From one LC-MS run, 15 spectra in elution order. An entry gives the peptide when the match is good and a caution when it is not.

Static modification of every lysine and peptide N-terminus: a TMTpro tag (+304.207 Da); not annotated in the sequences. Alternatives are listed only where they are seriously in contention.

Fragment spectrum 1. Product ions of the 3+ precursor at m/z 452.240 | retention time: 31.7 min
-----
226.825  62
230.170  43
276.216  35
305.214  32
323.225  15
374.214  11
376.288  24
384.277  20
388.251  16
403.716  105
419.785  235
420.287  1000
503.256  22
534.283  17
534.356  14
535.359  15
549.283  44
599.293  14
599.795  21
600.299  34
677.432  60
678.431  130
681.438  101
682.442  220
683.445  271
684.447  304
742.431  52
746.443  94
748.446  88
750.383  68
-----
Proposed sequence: EDFREQAR
Posterior probability: 60%
Also possible: nothing close
Measured neutral mass: 1353.698 Da
Peak assignments: y6++ 403.716; b2 549.283; cleaved tag 305.214; y4 503.256; y3 374.214

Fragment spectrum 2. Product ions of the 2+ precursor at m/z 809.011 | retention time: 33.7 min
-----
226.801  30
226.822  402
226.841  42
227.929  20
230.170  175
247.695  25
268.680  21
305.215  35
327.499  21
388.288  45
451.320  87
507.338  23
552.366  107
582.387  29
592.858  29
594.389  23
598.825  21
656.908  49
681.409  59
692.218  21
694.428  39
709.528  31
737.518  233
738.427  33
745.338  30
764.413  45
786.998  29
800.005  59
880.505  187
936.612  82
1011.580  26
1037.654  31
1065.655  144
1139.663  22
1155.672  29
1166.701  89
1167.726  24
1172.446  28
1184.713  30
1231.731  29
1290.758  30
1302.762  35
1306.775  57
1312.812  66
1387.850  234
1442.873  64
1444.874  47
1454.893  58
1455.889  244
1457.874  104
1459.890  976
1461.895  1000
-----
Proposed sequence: not identified
Measured neutral mass: 1616.007 Da

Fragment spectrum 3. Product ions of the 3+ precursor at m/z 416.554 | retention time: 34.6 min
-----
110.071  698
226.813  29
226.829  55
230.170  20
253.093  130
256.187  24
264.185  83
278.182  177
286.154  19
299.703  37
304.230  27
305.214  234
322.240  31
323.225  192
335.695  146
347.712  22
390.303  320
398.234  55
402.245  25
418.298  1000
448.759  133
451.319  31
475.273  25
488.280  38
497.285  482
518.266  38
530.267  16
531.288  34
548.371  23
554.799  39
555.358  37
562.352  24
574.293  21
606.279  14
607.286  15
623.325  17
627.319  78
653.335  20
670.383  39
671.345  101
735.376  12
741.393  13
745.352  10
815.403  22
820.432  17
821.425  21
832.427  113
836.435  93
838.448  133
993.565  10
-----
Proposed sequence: none found
Measured neutral mass: 1246.640 Da

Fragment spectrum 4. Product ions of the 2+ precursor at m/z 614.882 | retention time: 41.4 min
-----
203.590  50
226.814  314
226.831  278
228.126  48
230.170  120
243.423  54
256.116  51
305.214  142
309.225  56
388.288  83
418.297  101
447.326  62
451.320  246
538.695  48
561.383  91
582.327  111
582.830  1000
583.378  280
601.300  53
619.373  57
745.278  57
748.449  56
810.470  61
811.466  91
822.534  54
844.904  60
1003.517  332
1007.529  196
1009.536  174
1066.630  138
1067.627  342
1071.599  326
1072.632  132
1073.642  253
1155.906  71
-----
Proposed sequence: no confident match
Measured neutral mass: 1227.749 Da

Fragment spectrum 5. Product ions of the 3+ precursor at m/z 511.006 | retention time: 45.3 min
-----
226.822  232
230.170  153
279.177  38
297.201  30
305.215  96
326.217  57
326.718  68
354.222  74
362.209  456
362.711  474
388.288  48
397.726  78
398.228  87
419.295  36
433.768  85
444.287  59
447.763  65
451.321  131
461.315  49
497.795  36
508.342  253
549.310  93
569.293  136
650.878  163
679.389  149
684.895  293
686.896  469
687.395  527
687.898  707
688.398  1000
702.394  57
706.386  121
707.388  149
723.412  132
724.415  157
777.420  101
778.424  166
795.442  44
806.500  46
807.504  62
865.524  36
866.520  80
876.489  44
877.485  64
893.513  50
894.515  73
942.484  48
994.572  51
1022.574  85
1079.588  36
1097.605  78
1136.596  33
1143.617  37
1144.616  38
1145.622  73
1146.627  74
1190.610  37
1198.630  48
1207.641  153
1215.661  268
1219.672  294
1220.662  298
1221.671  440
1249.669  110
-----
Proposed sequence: none found
Measured neutral mass: 1529.996 Da

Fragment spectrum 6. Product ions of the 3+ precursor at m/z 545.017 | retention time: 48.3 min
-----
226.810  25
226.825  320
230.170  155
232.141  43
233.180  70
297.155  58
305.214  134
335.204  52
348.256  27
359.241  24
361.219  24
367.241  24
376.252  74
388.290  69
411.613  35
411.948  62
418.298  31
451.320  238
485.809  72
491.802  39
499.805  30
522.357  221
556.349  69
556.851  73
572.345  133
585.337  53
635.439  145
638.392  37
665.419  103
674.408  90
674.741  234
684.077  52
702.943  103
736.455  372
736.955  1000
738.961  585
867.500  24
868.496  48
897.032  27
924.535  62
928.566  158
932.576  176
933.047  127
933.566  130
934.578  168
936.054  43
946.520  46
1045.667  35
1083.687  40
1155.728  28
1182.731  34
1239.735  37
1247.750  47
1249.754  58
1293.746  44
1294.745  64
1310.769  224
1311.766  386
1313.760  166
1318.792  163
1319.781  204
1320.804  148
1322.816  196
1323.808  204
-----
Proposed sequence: AGRPAQIIAK
Posterior probability: 40%
Also possible: nothing close
Measured neutral mass: 1632.029 Da
Peak assignments: y1 451.320; y2 522.357; y3 635.439; cleaved tag 305.214; b3-NH3 572.345; b1 376.252; b8++ 13C 556.851; b8++ 556.349; b4-NH3++ 335.204; b6-NH3 868.496; b9 1182.731; b7++ 499.805; a1 348.256

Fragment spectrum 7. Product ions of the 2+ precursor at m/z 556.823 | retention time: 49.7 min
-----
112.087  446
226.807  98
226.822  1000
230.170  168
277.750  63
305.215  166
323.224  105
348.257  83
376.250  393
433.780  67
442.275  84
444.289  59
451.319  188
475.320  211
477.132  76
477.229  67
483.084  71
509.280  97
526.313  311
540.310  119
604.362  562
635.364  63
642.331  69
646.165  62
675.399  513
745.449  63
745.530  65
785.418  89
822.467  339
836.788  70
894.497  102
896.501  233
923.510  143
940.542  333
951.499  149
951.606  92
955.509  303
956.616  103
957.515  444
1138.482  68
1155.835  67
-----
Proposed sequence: no confident match
Measured neutral mass: 1111.631 Da

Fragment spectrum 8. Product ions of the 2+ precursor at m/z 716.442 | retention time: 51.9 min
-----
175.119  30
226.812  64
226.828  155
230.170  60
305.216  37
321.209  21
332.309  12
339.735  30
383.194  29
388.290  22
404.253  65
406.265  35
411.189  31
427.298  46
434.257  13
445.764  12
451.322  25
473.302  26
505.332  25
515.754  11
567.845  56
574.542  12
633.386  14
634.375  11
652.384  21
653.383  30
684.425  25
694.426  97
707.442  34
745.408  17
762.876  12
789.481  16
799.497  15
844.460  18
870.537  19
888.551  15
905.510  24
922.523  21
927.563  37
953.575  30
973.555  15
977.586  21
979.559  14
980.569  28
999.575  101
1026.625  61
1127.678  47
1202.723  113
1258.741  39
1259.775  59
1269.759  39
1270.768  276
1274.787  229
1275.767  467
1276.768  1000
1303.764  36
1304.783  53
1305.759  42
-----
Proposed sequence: unidentified
Measured neutral mass: 1430.869 Da

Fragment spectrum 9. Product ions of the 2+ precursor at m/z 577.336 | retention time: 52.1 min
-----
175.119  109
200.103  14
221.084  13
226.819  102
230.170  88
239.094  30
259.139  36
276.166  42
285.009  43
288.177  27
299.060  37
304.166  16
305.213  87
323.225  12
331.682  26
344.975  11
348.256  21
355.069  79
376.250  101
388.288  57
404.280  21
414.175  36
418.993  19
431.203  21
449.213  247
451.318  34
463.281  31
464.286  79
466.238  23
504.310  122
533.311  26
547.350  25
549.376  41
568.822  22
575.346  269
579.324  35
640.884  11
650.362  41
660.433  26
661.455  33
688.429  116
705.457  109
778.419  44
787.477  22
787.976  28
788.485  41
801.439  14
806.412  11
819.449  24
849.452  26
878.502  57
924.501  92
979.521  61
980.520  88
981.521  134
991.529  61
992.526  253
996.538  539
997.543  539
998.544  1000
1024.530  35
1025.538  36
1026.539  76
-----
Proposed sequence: unidentified
Measured neutral mass: 1152.657 Da

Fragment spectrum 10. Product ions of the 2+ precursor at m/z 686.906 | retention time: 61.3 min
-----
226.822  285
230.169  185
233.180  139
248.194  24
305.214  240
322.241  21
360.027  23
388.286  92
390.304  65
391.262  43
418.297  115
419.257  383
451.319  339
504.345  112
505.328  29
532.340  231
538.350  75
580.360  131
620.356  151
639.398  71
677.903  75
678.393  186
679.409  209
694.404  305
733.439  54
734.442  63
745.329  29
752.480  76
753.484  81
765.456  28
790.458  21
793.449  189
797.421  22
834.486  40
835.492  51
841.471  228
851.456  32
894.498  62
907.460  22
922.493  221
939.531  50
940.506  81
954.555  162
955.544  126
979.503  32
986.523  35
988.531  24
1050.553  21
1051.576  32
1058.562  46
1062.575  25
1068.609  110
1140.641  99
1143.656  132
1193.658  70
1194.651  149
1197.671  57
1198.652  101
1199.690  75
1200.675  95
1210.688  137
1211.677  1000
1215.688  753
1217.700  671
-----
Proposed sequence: NLGFDAK
Posterior probability: 25%
Also possible: NLFGDAK (20%)
Measured neutral mass: 1371.797 Da
Peak assignments (best match): b1 419.257; y1 451.319; cleaved tag 305.214; b2 532.340; y5 841.471; b6 922.493; parent-NH3++ 678.393; y6 954.555; y3-NH3 620.356; a2 504.345; parent-H2O++ 677.903; a6 894.498; a1 391.262; b5 851.456; y2-NH3 505.328
Probable second peptide in the scan: LSDLTSK (2+, m/z 686.42): y2 538.350; y3 639.398; b4 733.439; y4 752.480; b5 834.486

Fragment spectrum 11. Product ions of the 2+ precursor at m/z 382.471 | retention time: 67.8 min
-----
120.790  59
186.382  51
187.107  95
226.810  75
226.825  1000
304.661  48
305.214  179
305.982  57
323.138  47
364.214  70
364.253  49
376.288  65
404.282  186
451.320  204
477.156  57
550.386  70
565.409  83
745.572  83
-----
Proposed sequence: no peptide assigned
Measured neutral mass: 762.927 Da

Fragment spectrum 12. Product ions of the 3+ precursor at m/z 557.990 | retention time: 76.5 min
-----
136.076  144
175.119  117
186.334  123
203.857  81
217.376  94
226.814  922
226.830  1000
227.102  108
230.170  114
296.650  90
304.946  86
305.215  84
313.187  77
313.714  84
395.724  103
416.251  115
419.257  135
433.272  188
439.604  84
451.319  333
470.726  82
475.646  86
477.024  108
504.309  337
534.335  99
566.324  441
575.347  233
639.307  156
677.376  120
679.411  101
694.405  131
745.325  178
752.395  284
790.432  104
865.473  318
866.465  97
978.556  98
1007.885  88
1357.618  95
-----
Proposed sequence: NFLEGLQDK
Posterior probability: 90%
Also possible: nothing close
Share of listed intensity explained: 24%
Bond coverage: 6 of 8
Measured neutral mass: 1670.948 Da
Peak assignments: b2 566.324; y1 451.319; b5 865.473; b1 419.257; y3 694.405; y3-NH3 677.376; b3 679.411; b6 978.556; cleaved tag 305.215

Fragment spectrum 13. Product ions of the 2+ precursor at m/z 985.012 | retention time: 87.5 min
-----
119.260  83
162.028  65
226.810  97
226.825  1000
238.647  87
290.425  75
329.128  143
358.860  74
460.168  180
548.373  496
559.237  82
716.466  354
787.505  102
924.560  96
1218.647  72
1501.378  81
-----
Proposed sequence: no reliable match
Measured neutral mass: 1968.009 Da

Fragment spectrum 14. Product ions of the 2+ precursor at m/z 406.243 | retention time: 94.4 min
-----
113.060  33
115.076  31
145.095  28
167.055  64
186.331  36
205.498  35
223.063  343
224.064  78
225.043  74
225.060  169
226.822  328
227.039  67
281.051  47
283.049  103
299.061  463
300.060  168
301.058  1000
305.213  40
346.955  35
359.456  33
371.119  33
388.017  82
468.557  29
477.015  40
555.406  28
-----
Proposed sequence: unidentified
Measured neutral mass: 810.471 Da

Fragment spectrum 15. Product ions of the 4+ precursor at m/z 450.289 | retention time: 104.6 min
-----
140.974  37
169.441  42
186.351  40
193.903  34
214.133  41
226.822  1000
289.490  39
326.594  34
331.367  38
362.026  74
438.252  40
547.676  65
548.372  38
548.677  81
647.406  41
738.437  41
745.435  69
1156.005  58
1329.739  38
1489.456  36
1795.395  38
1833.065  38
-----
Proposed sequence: no confident match
Measured neutral mass: 1797.127 Da

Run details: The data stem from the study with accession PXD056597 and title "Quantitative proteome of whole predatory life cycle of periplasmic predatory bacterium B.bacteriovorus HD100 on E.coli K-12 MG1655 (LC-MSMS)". Taxon: Bdellovibrio bacteriovorus HD100. The study measures the proteome of the predatory bacterium Bdellovibrio bacteriovorus HD100 across its whole predatory life cycle on Escherichia coli K-12 MG1655 prey, sampling from 15 min to 7 h after mixing, plus attack-phase predator and prey-only controls. Each biological replicate (five in total) was TMTpro 18-plex labelled with a pooled reference, then fractionated at high pH before LC-MS/MS. Sample details: strain: HD100 and K-12 MG1655; material: cell pellet; genotype: wild type; medium: Ca/HEPES buffer. The proteins had been digested by trypsin. The mass spectrometer was Orbitrap Fusion Lumos.